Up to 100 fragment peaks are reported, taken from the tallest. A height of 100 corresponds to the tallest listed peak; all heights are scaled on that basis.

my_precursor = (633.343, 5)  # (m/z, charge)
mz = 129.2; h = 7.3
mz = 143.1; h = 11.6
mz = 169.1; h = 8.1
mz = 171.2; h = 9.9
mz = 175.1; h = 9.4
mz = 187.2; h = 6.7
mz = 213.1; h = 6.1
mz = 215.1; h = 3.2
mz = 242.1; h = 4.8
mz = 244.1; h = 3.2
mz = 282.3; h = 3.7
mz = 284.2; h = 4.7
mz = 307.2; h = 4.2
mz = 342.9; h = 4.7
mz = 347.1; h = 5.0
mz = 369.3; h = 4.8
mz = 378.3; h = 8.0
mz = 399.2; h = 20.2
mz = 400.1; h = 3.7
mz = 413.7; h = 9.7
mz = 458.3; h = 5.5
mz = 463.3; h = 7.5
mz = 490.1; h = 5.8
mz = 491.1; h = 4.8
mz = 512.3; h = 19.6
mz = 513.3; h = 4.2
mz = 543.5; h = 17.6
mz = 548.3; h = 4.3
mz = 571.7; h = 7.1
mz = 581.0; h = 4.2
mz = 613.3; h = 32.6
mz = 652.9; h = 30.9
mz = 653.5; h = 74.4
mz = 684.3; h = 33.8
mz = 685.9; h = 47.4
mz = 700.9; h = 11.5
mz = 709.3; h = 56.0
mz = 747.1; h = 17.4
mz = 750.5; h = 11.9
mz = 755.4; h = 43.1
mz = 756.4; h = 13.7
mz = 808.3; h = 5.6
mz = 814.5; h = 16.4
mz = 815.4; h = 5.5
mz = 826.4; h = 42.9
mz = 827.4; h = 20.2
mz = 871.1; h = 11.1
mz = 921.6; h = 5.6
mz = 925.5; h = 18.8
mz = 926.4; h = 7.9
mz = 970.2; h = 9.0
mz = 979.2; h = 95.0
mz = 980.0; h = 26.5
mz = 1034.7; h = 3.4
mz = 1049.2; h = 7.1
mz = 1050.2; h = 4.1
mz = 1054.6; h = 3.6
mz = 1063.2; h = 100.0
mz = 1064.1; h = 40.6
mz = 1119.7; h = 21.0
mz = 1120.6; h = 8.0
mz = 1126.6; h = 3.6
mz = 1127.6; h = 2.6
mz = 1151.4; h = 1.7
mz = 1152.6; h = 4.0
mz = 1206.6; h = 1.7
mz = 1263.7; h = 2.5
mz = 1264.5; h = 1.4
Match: GLKERYELHHHVQITDPAIVAAATLSHR
ID confidence: secure
Mods: none | Molecular formula: C140H224N44O40 | Theoretical neutral mass: 3161.6846 Da | Cleavages seen: 18 of 27 | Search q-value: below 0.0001 | Measured neutral mass: 3161.679 Da | Residues the ladder does not order: G1-L2, K3-H9, P17-A18, S26-H27
Annotated peaks: a2 143.1; b2 171.2; y1 175.1; y5(2+) 307.2; y6(2+) 342.9; y7(2+) 378.3; y3 399.2; y3+i 400.1; y8(2+) 413.7; y9(2+) 463.3; y4 512.3; y4+i 513.3; y5 613.3; b16(3+) 652.9; y6 684.3; b11(2+) 700.9; b18(3+) 709.3; b19(3+) 747.1; b12(2+) 750.5; y7 755.4; y7+i 756.4; b13(2+) 814.5; y8 826.4; y8+i 827.4; b14(2+) 871.1; b15(2+) 921.6; y9 925.5; y9+i 926.4; b16-18(2+) 970.2; b16(2+) 979.2; b18(2+) 1063.2; b19(2+) 1119.7; b9 1126.6; b9+i 1127.6; y12 1206.6; b10 1263.7; b10+i 1264.5

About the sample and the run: For digestion, trypsin was used. Fragmentation was carried out by HCD, with Orbitrap Fusion as the instrument. Low-resolution MS/MS; allow 0.5 m/z on fragment masses.